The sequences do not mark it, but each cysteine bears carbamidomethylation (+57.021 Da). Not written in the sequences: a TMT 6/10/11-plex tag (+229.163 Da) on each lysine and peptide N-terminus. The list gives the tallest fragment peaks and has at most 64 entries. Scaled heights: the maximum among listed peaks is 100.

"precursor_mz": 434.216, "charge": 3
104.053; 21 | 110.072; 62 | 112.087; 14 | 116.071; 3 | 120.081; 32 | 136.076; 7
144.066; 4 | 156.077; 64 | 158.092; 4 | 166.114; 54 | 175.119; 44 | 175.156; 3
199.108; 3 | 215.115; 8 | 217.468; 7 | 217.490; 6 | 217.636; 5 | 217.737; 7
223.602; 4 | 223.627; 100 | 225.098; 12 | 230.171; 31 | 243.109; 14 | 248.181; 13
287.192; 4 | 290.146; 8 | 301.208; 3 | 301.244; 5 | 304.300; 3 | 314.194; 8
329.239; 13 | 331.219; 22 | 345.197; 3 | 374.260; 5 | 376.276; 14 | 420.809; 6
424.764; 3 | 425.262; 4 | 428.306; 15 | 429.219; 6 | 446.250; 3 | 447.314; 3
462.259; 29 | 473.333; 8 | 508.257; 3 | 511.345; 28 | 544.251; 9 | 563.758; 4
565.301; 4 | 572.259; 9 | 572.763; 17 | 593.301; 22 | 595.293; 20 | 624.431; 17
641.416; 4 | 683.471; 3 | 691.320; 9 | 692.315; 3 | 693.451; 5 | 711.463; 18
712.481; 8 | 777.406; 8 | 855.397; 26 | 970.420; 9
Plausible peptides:
* TMMFDDRR	very high, 99%
Elemental formula: C51[13C]4H90N15[15N]O16S2
Theoretical neutral mass: 1299.6267 Da
Share of listed intensity explained: 50%
Cleavages seen: 6 of 7
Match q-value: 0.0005
Precursor neutral mass: 1299.626 Da
Termini: one end was not made by the enzyme
Fragment annotation: y1+ +R = 175.119, y2++ +R = 166.114, y3+ +D = 446.250, y3++ = 223.627, b1+ +T = 331.219, b2+ +M = 462.259, b3+ +M = 593.301, b5+ +FD = 855.397, b6+ +D = 970.420, y1-NH3+ = 158.092, y2-NH3+ = 314.194, y3-NH3+ = 429.219, y3-NH3++ = 215.115, y4-NH3+ = 544.251, y5-NH3+ = 691.320, a3+ = 565.301, M immonium = 104.053, R-NH3 immonium = 112.087, F immonium = 120.081, intact tag = 230.171

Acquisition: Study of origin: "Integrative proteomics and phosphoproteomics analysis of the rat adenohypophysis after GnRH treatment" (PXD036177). The specimen is from Rattus norvegicus. Experimental condition: material: adenohypophysis; multiplexed conditions: negative control and GnRH (gonadorelin) treated. Digestion protease: trypsin. How were the spectra acquired? On Q Exactive HF, using HCD.